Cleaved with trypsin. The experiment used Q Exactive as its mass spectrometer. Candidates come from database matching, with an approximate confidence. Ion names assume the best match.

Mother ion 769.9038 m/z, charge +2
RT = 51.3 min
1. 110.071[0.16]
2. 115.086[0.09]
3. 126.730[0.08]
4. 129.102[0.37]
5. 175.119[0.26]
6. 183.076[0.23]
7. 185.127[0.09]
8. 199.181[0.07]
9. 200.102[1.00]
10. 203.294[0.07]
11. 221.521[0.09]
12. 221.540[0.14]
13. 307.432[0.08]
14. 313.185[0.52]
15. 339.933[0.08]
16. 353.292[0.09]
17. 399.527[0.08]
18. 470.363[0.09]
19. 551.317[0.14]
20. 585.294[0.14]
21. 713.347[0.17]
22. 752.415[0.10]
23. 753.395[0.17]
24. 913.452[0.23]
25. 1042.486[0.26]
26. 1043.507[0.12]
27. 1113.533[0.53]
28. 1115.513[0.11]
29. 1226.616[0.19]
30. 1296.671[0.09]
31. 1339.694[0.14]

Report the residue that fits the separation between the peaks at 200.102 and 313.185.
The gap is 113.083, which matches leucine or isoleucine (L/I), residue mass 113.084.

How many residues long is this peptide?
13 residues.

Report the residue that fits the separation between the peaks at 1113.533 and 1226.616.
The residue mass of leucine or isoleucine (L/I) is 113.084, which matches the gap of 113.083.

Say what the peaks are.
imm(H) = 110.071, y1 = 175.119, b2-NH3 = 183.076, internal LA = 185.127, b2 = 200.102, b3 = 313.185, y4 = 585.294, y5 = 713.347, y7 = 913.452, y8 = 1042.486, y9 = 1113.533, y10 = 1226.616, y11 = 1339.694

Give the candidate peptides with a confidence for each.
  AQLLAESIQLC[Carbamidomethyl]HR, 99%